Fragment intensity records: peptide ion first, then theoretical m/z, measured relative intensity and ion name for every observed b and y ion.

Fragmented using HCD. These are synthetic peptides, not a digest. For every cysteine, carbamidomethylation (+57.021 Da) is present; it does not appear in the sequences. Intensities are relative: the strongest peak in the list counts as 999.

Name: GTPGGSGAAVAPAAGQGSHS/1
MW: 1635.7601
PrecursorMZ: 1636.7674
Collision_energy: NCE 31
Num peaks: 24
243.109 30 y2
330.141 20 y3
387.162 60 y4
515.221 20 y5
572.242 150 y6
643.279 150 y7
656.300 30 b9
714.317 30 y8
755.368 30 b10
811.369 999 y9
826.405 60 b11
882.406 500 y10
981.475 110 y11
994.495 20 b13
1052.512 90 y12
1065.532 40 b14
1123.549 30 y13
1180.571 70 y14
1250.612 20 b16
1267.603 30 y15
1307.634 20 b17
1324.624 40 y16
1478.698 240 y18
1531.725 60 b19

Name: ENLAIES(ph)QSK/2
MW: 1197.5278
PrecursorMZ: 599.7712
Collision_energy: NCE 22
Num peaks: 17
147.113 60 y1
244.093 430 b2
357.177 340 b3
386.168 30 y6^2+
421.686 20 y7^2+
428.214 300 b4
478.228 110 y8^2+
529.202 370 y4
535.250 30 y9^2+
541.298 150 b5
658.244 869 y5
670.341 40 b6
771.328 999 y6
842.366 879 y7
955.450 300 y8
1052.430 40 b9
1069.493 20 y9

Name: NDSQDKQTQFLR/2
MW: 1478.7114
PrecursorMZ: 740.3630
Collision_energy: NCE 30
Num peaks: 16
175.119 480 y1
288.203 330 y2
435.271 529 y3
518.283 60 y8^2+
563.330 390 y4
582.312 30 y9^2+
625.828 130 y10^2+
664.378 959 y5
683.341 969 y11^2+
688.290 130 b6
792.436 999 y6
816.348 120 b7
917.396 50 b8
1035.558 160 y8
1045.454 60 b9
1192.523 40 b10

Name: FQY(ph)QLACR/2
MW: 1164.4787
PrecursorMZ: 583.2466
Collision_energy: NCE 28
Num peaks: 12
175.119 70 y1
276.134 290 b2
335.150 150 y2
406.187 310 y3
509.712 140 y7^2+
519.164 120 b3
519.271 190 y4
647.223 50 b4
647.329 210 y5
760.307 30 b5
890.359 999 y6
1018.418 40 y7

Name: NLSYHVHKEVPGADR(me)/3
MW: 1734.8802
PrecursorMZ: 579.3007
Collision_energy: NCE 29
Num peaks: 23
189.135 130 y1
228.134 180 b2
265.140 210 y5^2+
315.166 50 b3
432.220 90 y4
443.243 70 y8^2+
490.259 20 b8^2+
511.773 80 y9^2+
529.273 689 y5
554.780 140 b9^2+
561.307 80 y10^2+
604.315 210 b10^2+
615.289 20 b5
628.341 110 y6
629.836 150 y11^2+
711.368 220 y12^2+
714.357 50 b6
754.884 999 y13^2+
757.384 140 y7
811.426 70 y14^2+
851.416 40 b7
885.479 70 y8
1022.538 110 y9

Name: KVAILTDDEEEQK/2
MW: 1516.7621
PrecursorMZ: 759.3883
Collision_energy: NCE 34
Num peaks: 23
147.113 235 y1
228.171 294 b2
275.171 352 y2
299.208 323 b3
404.214 264 y3
412.292 411 b4
525.376 176 b5
533.257 323 y4
626.424 29 b6
662.299 352 y5
741.451 59 b7
777.326 382 y6
856.477 88 b8
892.353 323 y7
985.520 118 b9
993.401 852 y8
1106.485 999 y9
1114.563 118 b10
1219.569 323 y10
1243.605 59 b11
1290.606 734 y11
1371.664 29 b12
1389.674 147 y12

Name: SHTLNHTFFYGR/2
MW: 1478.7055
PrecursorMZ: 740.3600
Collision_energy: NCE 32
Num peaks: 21
175.119 100 y1
225.098 999 b2
232.140 80 y2
326.146 370 b3
395.204 80 y3
439.230 40 b4
464.227 30 y7^2+
521.249 30 y8^2+
542.272 120 y4
553.273 70 b5
577.791 50 y9^2+
628.315 180 y10^2+
689.341 160 y5
690.332 90 b6
696.844 90 y11^2+
790.388 300 y6
791.379 140 b7
927.447 320 y7
1041.490 490 y8
1154.574 420 y9
1255.622 480 y10

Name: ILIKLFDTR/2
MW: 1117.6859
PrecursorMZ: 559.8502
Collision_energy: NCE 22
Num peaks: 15
227.175 130 b2
276.167 999 y2
340.259 50 b3
390.224 40 y6^2+
391.194 10 y3
446.766 170 y7^2+
468.354 40 b4
503.308 80 y8^2+
538.262 70 y4
581.438 50 b5
651.346 110 y5
728.507 20 b6
779.441 90 y6
843.534 699 b7
892.525 70 y7

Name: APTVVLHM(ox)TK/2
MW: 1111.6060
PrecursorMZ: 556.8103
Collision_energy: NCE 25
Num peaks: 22
147.113 50 y1
169.097 220 b2
248.160 40 y2
270.145 190 b3
369.213 190 b4
372.707 50 y6^2+
395.196 130 y3
422.241 70 y7^2+
468.282 160 b5
472.765 260 y8^2+
483.758 20 b9^2+
521.292 999 y9^2+
532.255 350 y4
581.366 120 b6
645.339 430 y5
718.425 70 b7
744.407 569 y6
843.476 250 y7
865.460 30 b8
944.523 400 y8
966.508 40 b9
1041.576 30 y9

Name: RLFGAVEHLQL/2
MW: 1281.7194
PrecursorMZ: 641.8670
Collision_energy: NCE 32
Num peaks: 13
260.160 100 y2
373.245 30 y3
455.748 999 b8^2+
510.303 40 y4
512.290 330 b9^2+
545.319 40 b5
576.320 380 b10^2+
639.346 20 y5
644.388 100 b6
773.430 659 b7
866.473 10 y8
910.489 300 b8
1023.573 180 b9

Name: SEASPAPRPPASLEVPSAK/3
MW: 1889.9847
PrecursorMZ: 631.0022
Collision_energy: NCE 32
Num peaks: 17
147.113 30 y1
217.082 470 b2
218.150 40 y2
288.119 210 b3
305.182 20 y3
375.151 80 b4
402.235 340 y4
501.303 60 y5
630.346 40 y6
631.330 50 b13^2+
674.883 290 y13^2+
710.401 100 y14^2+
758.928 999 y15^2+
802.444 230 y16^2+
837.962 350 y17^2+
1095.604 30 y11
1348.758 10 y13

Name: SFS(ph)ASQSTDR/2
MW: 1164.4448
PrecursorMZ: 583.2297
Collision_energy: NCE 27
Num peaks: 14
175.119 150 y1
235.108 480 b2
290.146 70 y2
391.194 130 y3
402.106 130 b3
473.143 10 b4
478.226 480 y4
539.714 70 y9^2+
560.175 30 b5
606.284 390 y5
688.234 10 b6
693.316 999 y6
764.353 430 y7
931.352 789 y8

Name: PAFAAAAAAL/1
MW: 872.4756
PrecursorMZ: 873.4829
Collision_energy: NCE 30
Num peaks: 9
169.097 240 b2
203.139 10 y2
316.166 559 b3
387.203 759 b4
458.240 859 b5
529.277 999 b6
600.314 889 b7
671.351 549 b8
742.388 140 b9